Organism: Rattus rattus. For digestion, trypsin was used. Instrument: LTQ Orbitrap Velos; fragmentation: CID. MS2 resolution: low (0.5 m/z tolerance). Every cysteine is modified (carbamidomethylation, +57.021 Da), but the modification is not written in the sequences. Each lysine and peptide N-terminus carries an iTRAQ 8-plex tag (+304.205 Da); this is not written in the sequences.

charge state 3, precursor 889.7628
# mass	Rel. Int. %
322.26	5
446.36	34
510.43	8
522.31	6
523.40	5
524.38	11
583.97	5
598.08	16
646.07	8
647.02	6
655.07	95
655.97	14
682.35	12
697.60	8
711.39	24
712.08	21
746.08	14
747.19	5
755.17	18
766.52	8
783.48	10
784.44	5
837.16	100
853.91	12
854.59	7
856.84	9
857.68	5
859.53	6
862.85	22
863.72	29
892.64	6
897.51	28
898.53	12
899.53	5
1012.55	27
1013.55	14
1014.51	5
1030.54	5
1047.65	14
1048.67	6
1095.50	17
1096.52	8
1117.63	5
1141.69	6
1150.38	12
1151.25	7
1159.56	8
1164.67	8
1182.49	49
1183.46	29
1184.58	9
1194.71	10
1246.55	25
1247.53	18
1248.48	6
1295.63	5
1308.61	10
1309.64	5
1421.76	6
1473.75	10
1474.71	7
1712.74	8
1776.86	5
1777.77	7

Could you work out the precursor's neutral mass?
The expression (m/z − 1.00728) × 3 evaluates to 2666.267 Da.

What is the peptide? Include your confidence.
{"SVREDGVFNISM(ox)DNTCSLFR": 0.99}

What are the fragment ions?
322.26 (y2); 446.36 (b5++); 522.31 (y4); 524.38 (b7++); 598.08 (b8++); 655.07 (b9++); 682.35 (y5); 711.39 (b10++); 746.08 (b11-H2O++); 755.17 (b11++); 766.52 (y6-NH3); 783.48 (y6); 784.44 (y6 iso1); 897.51 (y7); 898.53 (y7 iso1); 1012.55 (y8); 1013.55 (y8 iso1); 1030.54 (b7-NH3); 1047.65 (b7); 1048.67 (b7 iso1); 1141.69 (y9-H2O); 1159.56 (y9); 1164.67 (b18-H2O++); 1194.71 (b8); 1246.55 (y10); 1247.53 (y10 iso1); 1308.61 (b9); 1309.64 (b9 iso1); 1421.76 (b10); 1473.75 (y12); 1474.71 (y12 iso1); 1776.86 (y15)

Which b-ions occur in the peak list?
b5, b7, b8, b9, b10 and b11.

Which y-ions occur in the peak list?
y2, y4, y5, y6, y7, y8, y9, y10, y12 and y15.